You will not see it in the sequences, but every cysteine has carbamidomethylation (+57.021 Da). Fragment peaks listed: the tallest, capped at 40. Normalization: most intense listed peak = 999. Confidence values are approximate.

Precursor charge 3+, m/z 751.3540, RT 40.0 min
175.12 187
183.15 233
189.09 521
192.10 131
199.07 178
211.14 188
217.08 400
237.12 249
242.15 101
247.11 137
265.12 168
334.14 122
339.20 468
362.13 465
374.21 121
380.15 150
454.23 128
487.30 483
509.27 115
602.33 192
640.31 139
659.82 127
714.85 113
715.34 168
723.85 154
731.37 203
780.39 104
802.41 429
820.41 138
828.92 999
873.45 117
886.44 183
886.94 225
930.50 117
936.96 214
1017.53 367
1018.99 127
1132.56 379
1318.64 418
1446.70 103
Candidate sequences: {"DTYTDPLQWDSKAEDLAQR": 0.99}
PTMs: none
Formula: C97H146N26O36
Theoretical neutral mass: 2251.0393 Da
Precursor error: +0.4 ppm
Cleavages seen: 16 of 18
Organism: Aliivibrio salmonicida
Peak assignments: y1 = 175.12; y3 = 374.21; y4 = 487.30; y5 = 602.33; y6 = 731.37; y7 = 802.41; y8 = 930.50; y9 = 1017.53; y9 2+ = 509.27; y10 = 1132.56; y11 = 1318.64; y11 2+ = 659.82; y12 = 1446.70; y12 2+ = 723.85; y13 2+ = 780.39; y14 2+ = 828.92; y15 2+ = 886.44; y16 2+ = 936.96; b2 = 217.08; b3 = 380.15; y12-H2O 2+ = 714.85; y12-NH3 2+ = 715.34; y14-NH3 2+ = 820.41; b2-H2O = 199.07; b3-H2O = 362.13; a2 = 189.09; internal-PL-CO = 183.15; internal-PL = 211.14; internal-TY-CO = 237.12; internal-LQ = 242.15; internal-TY-H2O = 247.11; internal-TY = 265.12; internal-PLQ = 339.20; internal-DPLQ = 454.23; internal-PLQWD = 640.31; y15 2+ isotope = 886.94

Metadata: Sample: Aliivibrio salmonicida LFI1238. Cultures in minimal medium with 1% beta-chitin harvested at mid-exponential phase; supernatant, pellet and chitin-bound fractions; BugBuster lysis, TCA precipitation, short SDS-gel cleanup, in-gel trypsin digestion, C18 ZipTip; label-free LC-MS/MS on Q Exactive. Sample details: strain: LFI1238; medium: minimal medium with 1% beta-chitin as sole carbon source; time: mid-exponential phase. The protease here was trypsin. Fragment spectra were generated by HCD and measured on Q Exactive.